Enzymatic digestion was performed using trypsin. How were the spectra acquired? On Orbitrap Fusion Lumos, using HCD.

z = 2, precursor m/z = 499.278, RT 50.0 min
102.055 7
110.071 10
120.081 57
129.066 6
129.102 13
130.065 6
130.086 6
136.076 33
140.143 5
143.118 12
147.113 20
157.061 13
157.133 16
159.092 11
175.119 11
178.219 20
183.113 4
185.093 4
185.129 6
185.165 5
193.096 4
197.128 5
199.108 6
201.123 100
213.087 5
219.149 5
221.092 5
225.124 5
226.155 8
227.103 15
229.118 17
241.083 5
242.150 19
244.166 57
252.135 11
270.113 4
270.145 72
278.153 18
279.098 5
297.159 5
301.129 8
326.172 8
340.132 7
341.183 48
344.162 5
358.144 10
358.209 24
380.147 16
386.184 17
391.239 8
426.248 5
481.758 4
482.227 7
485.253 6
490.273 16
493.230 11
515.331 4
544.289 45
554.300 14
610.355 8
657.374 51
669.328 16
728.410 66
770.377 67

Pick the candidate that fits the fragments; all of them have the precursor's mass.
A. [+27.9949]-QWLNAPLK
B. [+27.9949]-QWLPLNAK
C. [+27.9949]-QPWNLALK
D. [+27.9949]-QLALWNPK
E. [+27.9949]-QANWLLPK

Answer: D, [+27.9949]-QLALWNPK. The counts of b and y ions that match are 2 for A, 2 for B, 2 for C, 9 for D and 3 for E.

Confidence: good, 90%
Fragment ions: 270.145: b2, 728.410: y6, 244.166: y2, 657.374: y5, 341.183: b3, 544.289: y4, 358.209: y3, 147.113: y1, 242.150: a2, 490.273: prec-H2O++, 157.133: internal-LA-CO, 129.102: y1-H2O, 157.061: b1, 159.092: imm. W, 252.135: b2-H2O, 226.155: y2-H2O, 301.129: internal-WN, 130.086: y1-NH3, 185.129: internal-LA, 485.253: internal-ALWN, 129.066: a1